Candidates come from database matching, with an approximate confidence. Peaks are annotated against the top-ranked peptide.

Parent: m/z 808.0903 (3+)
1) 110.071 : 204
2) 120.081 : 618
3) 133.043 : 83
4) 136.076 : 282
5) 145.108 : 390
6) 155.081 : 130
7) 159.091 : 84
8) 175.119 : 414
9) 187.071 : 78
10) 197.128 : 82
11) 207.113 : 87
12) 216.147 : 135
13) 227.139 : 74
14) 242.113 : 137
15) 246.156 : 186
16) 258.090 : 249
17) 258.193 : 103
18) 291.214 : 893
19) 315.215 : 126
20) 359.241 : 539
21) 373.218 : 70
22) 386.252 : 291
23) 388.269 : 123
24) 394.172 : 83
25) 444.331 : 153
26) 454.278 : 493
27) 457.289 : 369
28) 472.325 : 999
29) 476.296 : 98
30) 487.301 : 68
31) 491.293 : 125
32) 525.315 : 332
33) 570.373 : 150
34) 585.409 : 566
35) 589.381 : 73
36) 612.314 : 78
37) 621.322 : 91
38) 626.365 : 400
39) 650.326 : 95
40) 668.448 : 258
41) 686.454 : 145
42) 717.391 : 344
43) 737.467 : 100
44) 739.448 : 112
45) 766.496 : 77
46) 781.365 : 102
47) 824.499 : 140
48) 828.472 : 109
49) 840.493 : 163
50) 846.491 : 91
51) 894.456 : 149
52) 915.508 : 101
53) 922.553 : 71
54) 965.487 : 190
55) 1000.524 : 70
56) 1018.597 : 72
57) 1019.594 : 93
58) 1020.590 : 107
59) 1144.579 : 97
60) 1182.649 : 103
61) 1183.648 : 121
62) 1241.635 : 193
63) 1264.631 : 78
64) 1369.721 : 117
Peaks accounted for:
  291.21 y1
  454.28 y2
  525.32 y3
  626.37 y4
  739.45 y5
  840.49 y6
  1000.52 y7
  1144.58 y9
  1241.64 y10
  621.32 y10²⁺
  246.16 b1
  359.24 b2
  472.33 b3
  585.41 b4
  686.45 b5
  846.49 b6
  612.31 y10-H2O²⁺
  668.45 b5-H2O
  828.47 b6-H2O
  915.51 b7-H2O
  444.33 a3
  155.08 internal PG
  242.11 internal PGS
  120.08 immonium F
  133.04 immonium C(cam)
  136.08 immonium Y
  145.11 cleaved tag
Putative peptide: (+144.10)-TIIITC(+57.02)SFTPGSC(+57.02)TLTAYK(+144.10)
Estimated probability: 99%
PTMs: an iTRAQ 4-plex tag on the N-terminus, carbamidomethylation on C6, carbamidomethylation on C13 and an iTRAQ 4-plex tag on K19; Monoisotopic mass: 2421.2527 Da; Mass error: -1.5 ppm; Share of listed intensity explained: 60%; Bonds covered: 15 of 18; From protein: Pre-mRNA-processing-splicing factor 8 (Prpf8, Q99PV0); Protein's organism: Mus musculus; Neutral mass: 2421.249 Da; Stretches of unproven order: S7-T9, G11-S12

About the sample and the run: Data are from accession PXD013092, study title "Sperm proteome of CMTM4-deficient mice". Sample: Mus musculus. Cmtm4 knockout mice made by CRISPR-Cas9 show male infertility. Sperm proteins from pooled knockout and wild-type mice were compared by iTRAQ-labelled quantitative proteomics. Sample conditions: material: sperm; itraq mix: Cmtm4 knockout and wild type. Protease for the digest: trypsin. Spectra from Q Exactive.